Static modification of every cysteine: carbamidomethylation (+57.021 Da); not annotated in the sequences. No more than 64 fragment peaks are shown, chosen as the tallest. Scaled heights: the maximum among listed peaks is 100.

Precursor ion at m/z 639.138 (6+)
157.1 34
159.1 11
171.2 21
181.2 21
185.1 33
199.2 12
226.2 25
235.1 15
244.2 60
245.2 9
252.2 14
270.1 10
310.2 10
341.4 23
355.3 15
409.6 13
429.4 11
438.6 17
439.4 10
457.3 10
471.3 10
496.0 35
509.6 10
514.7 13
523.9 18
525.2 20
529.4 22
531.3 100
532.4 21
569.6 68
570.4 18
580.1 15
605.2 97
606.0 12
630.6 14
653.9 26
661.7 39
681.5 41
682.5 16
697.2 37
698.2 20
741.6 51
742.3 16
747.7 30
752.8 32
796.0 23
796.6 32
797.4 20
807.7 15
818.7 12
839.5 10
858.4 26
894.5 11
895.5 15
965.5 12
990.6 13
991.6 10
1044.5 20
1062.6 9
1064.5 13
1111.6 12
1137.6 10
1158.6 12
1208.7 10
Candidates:
1. SPQNSHSHSTPSSSVRPNS(+79.97)PSPTALAFGDHPIVQPK isolated at M+1: 25%
2. SPQNSHSHST(+79.97)PSSSVRPNSPSPTALAFGDHPIVQPK isolated at M+1: 20%
3. SPQNSHSHSTPSSSVRPNSPS(+79.97)PTALAFGDHPIVQPK isolated at M+1: 10%
4. SPQNSHSHSTPS(+79.97)SSVRPNSPSPTALAFGDHPIVQPK isolated at M+1: 5%
Precursor neutral mass: 3828.784 Da (M+1 peak)
Matched peaks, assuming the first:
157.1 34 a2
159.1 11 ?
171.2 21 ?
181.2 21 ?
185.1 33 b2
199.2 12 ?
226.2 25 y2-18
235.1 15 ?
244.2 60 y2
245.2 9 ?
252.2 14 ?
270.1 10 ?
310.2 10 ?
341.4 23 y6^2
355.3 15 y3-17
409.6 13 ?
429.4 11 ?
438.6 17 b8^2
439.4 10 ?
457.3 10 ?
471.3 10 y4
496.0 35 y9^2
509.6 10 ?
514.7 13 ?
523.9 18 ?
525.2 20 ?
529.4 22 ?
531.3 100 ?
532.4 21 ?
569.6 68 y10^2
570.4 18 ?
580.1 15 ?
605.2 97 y11^2
606.0 12 ?
630.6 14 ?
653.9 26 ?
661.7 39 y12^2
681.5 41 y6
682.5 16 y6+i
697.2 37 y13^2
698.2 20 ?
741.6 51 ?
742.3 16 ?
747.7 30 ?
752.8 32 ?
796.0 23 y15^2
796.6 32 ?
797.4 20 ?
807.7 15 ?
818.7 12 y7
839.5 10 ?
858.4 26 b8-17
894.5 11 ?
895.5 15 ?
965.5 12 ?
990.6 13 y9
991.6 10 ?
1044.5 20 ?
1062.6 9 ?
1064.5 13 ?
1111.6 12 ?
1137.6 10 y10
1158.6 12 ?
1208.7 10 y11

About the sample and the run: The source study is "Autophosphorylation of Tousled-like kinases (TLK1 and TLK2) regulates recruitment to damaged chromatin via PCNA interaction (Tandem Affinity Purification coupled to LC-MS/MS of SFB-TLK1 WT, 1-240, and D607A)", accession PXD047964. The sample was taken from Homo sapiens. Conditions of this sample: strain: HEK293T; material: cells; treatment: tandem affinity purification with SFB-TLK1 bait; extract: streptavidin and S-protein affinity purified complexes. Proteolytic enzyme: trypsin. Measured on Orbitrap Fusion Lumos. Fragment tolerance: 0.5 m/z.